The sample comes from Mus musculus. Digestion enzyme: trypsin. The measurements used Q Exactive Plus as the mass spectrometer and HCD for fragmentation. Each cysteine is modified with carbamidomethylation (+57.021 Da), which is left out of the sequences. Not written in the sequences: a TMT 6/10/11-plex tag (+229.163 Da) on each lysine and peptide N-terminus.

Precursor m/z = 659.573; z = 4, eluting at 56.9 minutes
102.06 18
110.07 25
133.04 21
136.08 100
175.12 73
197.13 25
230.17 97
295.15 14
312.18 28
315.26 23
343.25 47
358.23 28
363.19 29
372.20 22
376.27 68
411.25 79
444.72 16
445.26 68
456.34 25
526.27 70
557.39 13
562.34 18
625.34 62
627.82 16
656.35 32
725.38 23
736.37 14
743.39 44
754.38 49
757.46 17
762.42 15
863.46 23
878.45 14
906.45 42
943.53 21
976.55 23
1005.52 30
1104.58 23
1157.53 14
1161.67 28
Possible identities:
1. QSPNSYVVIM[+15.9949]NGSCVEVDVHR	0.99
PTMs: oxidation on M10
Monoisotopic mass: 2634.2733 Da
Share of listed intensity explained: 69%
Bonds covered: 14 of 20
Observed mass: 2634.263 Da
Marked peaks:
imm. E: 102.06
imm. H: 110.07
imm. C(cam): 133.04
imm. Y: 136.08
y1: 175.12
intact tag: 230.17
y2-NH3: 295.15
y2: 312.18
b1: 358.23
y3: 411.25
b2: 445.26
y4: 526.27
y5: 625.34
b4: 656.35
b5-H2O: 725.38
y6-H2O: 736.37
b5: 743.39
y6: 754.38
a6: 878.45
b6: 906.45
b7: 1005.52
b8: 1104.58
y10: 1157.53